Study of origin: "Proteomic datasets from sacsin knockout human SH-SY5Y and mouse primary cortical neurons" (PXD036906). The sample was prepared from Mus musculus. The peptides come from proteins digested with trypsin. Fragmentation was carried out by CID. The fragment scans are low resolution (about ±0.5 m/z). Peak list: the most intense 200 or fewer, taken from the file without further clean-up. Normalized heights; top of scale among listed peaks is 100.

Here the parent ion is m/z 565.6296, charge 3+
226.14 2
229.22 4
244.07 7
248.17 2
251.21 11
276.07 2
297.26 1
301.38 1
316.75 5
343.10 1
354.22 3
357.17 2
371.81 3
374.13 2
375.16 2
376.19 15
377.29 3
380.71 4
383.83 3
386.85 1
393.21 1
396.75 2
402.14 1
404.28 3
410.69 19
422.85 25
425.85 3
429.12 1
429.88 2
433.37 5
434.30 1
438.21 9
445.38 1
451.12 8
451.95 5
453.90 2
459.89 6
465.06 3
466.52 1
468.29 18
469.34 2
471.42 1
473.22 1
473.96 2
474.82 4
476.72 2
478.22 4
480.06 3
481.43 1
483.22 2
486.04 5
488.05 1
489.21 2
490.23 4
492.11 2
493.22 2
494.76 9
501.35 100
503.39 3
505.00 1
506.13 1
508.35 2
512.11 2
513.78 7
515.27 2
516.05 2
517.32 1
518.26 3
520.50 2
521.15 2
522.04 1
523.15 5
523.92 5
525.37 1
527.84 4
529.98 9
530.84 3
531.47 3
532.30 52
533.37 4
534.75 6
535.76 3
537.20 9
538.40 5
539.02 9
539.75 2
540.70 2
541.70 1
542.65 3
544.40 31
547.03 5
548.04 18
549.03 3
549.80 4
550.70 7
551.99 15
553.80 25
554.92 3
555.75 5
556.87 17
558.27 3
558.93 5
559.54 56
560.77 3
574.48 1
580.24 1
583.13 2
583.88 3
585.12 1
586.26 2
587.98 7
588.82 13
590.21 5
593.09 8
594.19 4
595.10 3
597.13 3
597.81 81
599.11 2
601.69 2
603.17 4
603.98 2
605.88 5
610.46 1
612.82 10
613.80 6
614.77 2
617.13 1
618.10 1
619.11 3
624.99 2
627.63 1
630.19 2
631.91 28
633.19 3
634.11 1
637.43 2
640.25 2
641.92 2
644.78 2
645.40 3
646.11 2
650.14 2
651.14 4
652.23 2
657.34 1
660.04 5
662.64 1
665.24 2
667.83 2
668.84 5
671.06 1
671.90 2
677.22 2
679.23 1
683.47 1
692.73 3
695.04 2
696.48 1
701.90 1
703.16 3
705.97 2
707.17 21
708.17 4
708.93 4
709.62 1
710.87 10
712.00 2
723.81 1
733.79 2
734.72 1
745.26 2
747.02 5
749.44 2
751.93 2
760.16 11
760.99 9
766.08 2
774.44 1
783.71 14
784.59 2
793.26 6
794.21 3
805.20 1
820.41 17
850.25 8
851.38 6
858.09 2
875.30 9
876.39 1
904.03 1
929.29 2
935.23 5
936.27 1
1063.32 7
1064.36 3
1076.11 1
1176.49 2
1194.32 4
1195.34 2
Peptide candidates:
1. (tmt)-YSINIDQMPQTR [99%]
Mass error: +0.5 ppm | Intensity explained: 41% | Bond coverage: 8 of 11 | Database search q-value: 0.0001 | From protein: Adhesion G protein-coupled receptor B1 (Adgrb1, Q3UHD1) | Residues: 1363-1374 | Order not fixed by the main ion series: Y1-S2, P9-Q10, T11-R12
Peak assignments: 251.21 = y4^2, 276.07 = y2, 410.69 = b5^2, 438.21 = y7^2, 468.29 = b6^2, 480.06 = b2, 494.76 = y8^2, 501.35 = y4, 532.30 = b7^2, 551.99 = y9^2, 559.54 = p-18^3, 588.82 = b8-18^2, 593.09 = b3, 594.19 = b3 M+1, 597.81 = b8^2, 707.17 = b4, 708.17 = b4 M+1, 760.16 = y6, 820.41 = b5, 875.30 = y7, 876.39 = y7 M+1